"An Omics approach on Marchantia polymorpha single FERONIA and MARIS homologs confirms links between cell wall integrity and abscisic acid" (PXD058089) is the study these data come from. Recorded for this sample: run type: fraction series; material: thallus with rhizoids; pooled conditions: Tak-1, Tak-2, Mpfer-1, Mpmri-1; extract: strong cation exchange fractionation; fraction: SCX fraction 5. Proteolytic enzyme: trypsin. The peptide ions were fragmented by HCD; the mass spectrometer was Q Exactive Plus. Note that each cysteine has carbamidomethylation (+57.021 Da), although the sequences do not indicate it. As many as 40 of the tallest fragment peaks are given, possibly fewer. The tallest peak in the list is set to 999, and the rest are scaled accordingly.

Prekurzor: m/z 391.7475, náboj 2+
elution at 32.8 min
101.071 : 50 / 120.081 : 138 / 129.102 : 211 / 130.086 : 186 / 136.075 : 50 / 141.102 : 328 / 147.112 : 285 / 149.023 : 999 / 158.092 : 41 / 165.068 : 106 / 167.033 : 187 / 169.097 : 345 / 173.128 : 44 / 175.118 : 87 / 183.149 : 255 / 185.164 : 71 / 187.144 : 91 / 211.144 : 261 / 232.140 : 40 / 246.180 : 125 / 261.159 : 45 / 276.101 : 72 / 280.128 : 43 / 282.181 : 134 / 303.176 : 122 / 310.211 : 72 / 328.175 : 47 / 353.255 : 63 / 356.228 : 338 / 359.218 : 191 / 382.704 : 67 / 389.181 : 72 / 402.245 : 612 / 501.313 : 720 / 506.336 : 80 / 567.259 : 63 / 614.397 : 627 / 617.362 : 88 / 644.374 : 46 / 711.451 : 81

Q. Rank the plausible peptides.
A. APLVVAGR
Assignment confidence: near certain, 99%

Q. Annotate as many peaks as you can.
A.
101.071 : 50 ? / 120.081 : 138 ? / 129.102 : 211 ? / 130.086 : 186 ? / 136.075 : 50 ? / 141.102 : 328 a2 / 147.112 : 285 ? / 149.023 : 999 ? / 158.092 : 41 y1-NH3 / 165.068 : 106 ? / 167.033 : 187 ? / 169.097 : 345 b2 / 173.128 : 44 ? / 175.118 : 87 y1 / 183.149 : 255 int. PL-CO / 185.164 : 71 ? / 187.144 : 91 ? / 211.144 : 261 int. PL / 232.140 : 40 y2 / 246.180 : 125 ? / 261.159 : 45 ? / 276.101 : 72 ? / 280.128 : 43 ? / 282.181 : 134 b3 / 303.176 : 122 y3 / 310.211 : 72 int. PLV / 328.175 : 47 ? / 353.255 : 63 ? / 356.228 : 338 y7²⁺ / 359.218 : 191 ? / 382.704 : 67 ? / 389.181 : 72 ? / 402.245 : 612 y4 / 501.313 : 720 y5 / 506.336 : 80 ? / 567.259 : 63 ? / 614.397 : 627 y6 / 617.362 : 88 ? / 644.374 : 46 ? / 711.451 : 81 y7

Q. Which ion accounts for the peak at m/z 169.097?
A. The identity of the m/z 169.097 peak is b2: the first 2 residues (AP), charge 1+.